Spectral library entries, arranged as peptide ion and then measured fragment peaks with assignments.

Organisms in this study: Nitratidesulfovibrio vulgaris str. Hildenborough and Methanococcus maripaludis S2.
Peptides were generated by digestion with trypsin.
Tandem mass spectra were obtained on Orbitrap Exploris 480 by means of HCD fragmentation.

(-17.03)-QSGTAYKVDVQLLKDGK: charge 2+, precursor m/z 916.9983
101.882 <7.6>
101.892 <26.9>
101.938 <11.3>
101.947 <31.6>
102.003 <11.2>
129.103 <80.2> y1-H2O
204.135 <46.8> y2
242.188 <8.9> int(LK)
292.166 <27.3> int(YK)
301.152 <7.5> y3-H2O
319.162 <85.5> y3
329.145 <9.6> a4
339.131 <45.4> b4-H2O
357.142 <45.1> b4
382.172 <8.0>
384.151 <7.4>
400.182 <8.3> a5
410.169 <97.1> b5-H2O
428.179 <100.0> b5
429.249 <13.9> y4-H2O
447.258 <91.7> y4
456.245 <7.9> int(DVQL)
560.342 <46.9> y5
563.248 <10.2> a6
569.333 <7.4>
570.329 <8.3>
591.242 <35.6> b6
621.877 <18.4> y11++
673.427 <33.3> y6
683.415 <8.9>
703.408 <22.9> y12++
738.926 <13.0> y13++
739.426 <14.0> y13++ iso1
784.466 <10.1> y7-NH3
790.418 <7.4>
796.495 <13.6>
800.394 <10.9> b8-H2O
801.495 <20.8>
806.422 <8.2> b15-H2O++
806.925 <10.3> b15-NH3++
815.431 <69.1> b15++
818.407 <52.8> b8
843.941 <15.2> b16++
852.948 <18.3>
853.449 <27.9>
889.418 <14.1>
898.991 <7.7>
899.500 <12.7>
900.557 <41.9> y8
907.993 <64.4> precursor-H2O++
908.491 <91.8> precursor-H2O++ iso1
911.531 <7.8>
933.436 <59.0> b9
959.562 <7.5>
1015.582 <73.1> y9
1032.505 <16.7> b10
1114.652 <86.5> y10
1160.560 <22.0> b11
1242.746 <52.5> y11
1273.654 <22.9> b12
1386.732 <21.1> b13
1405.814 <24.2> y12
1514.828 <13.8> b14
1629.851 <9.5> b15
Probability correct: 99%

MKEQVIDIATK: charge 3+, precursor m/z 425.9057
101.071 <3.7> immonium Q
102.055 <3.2> immonium E
104.053 <22.7> immonium M
120.081 <3.3>
129.066 <7.6>
129.102 <26.9> y1-H2O
130.086 <6.5> y1-NH3
147.113 <16.3> y1
183.112 <3.6>
201.123 <15.3> int(ID-CO)
229.118 <13.3> int(ID)
230.149 <6.0> y2-H2O
240.134 <4.1>
244.091 <4.5>
245.128 <4.1>
248.161 <32.3> y2
258.107 <5.4> int(EQ)
260.143 <5.2> b2
262.148 <5.3>
270.660 <4.4>
272.150 <3.7>
286.148 <19.2>
294.663 <18.8>
300.155 <10.2> int(DIA)
301.186 <4.7> y3-H2O
304.644 <3.6>
319.198 <39.0> y3
342.199 <4.8>
357.177 <9.1> int(EQV)
361.185 <4.9>
371.172 <4.1> b3-H2O
381.213 <6.3>
387.179 <4.1>
389.181 <4.3>
395.694 <7.9>
396.189 <5.2>
401.204 <7.6> int(DIAT)
414.196 <5.9>
416.701 <8.9>
417.196 <10.6>
432.283 <30.7> y4
440.245 <4.5>
457.271 <3.2>
468.244 <3.5>
485.274 <7.5> int(KEQV)
494.295 <5.6>
495.254 <3.2>
500.218 <8.4> b4-NH3
513.268 <8.7>
517.244 <18.5> b4
529.302 <6.1> y5-H2O
547.309 <100.0> y5
572.835 <15.6> y10++
588.315 <6.3> a5
598.298 <3.4> b5-H2O
599.286 <15.5> b5-NH3
607.377 <4.9>
616.313 <35.0> b5
660.393 <38.8> y6
713.379 <6.9>
722.414 <6.9>
759.453 <3.5>
779.429 <11.7>
844.439 <5.5>
Probability correct: 99%